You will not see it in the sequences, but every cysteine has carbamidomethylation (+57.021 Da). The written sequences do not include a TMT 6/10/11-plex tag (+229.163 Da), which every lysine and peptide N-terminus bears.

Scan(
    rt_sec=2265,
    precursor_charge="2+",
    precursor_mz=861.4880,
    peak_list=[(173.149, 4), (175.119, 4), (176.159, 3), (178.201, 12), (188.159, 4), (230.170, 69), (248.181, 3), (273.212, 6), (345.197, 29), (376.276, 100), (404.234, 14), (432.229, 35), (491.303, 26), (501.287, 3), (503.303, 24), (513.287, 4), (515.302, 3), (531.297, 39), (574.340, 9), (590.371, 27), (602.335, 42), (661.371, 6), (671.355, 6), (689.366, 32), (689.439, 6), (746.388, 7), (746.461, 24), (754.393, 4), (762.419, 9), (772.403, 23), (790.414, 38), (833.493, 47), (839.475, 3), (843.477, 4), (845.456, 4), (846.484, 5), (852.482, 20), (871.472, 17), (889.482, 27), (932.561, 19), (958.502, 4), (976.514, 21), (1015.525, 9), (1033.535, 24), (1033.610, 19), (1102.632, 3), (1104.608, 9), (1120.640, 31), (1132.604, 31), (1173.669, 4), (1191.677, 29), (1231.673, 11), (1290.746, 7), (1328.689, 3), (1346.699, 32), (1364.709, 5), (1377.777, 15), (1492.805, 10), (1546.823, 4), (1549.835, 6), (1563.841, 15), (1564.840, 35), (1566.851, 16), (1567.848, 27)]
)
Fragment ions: 230.170: whole tag; 345.197: b1; 376.276: y1; 404.234: a2; 432.229: b2; 491.303: y2; 503.303: a3; 513.287: b3-H2O; 531.297: b3; 574.340: a4; 590.371: y3; 602.335: b4; 661.371: a5; 671.355: b5-H2O; 689.366: b5; 689.439: y4; 746.461: y5; 762.419: a6; 772.403: b6-H2O; 790.414: b6; 833.493: y6; 852.482: precursor-H2O^2; 871.472: b7-H2O; 889.482: b7; 932.561: y7; 958.502: b8-H2O; 976.514: b8; 1015.525: b9-H2O; 1033.535: b9; 1033.610: y8; 1102.632: y9-H2O; 1104.608: a10; 1120.640: y9; 1132.604: b10; 1173.669: y10-H2O; 1191.677: y10; 1231.673: b11; 1290.746: y11; 1328.689: b12-H2O; 1346.699: b12; 1377.777: y12
Assignment: DSVASTVSGVVDK
Assignment confidence: 0.99
Other contenders: nothing close
Modifications: only the fixed ones
Backbone bonds with an ion: 12 of 12
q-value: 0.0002
Protein match: Perilipin-2 (Plin2, P43883)
Organism: Mus musculus
Precursor neutral mass: 1720.961 Da
Order not shown by the fragments: none

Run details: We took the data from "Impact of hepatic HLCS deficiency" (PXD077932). Taxon: Mus musculus. Recorded for this sample: run type: fraction series; material: liver; genotype: Hlcs floxed; time: 24 h fasted; tmt mix: eGFP-injected control and iCre-injected Hlcs liver knockout; fraction: 1. The proteins had been digested by trypsin. Peptides were fragmented with HCD and the spectra were recorded on Orbitrap Fusion Lumos.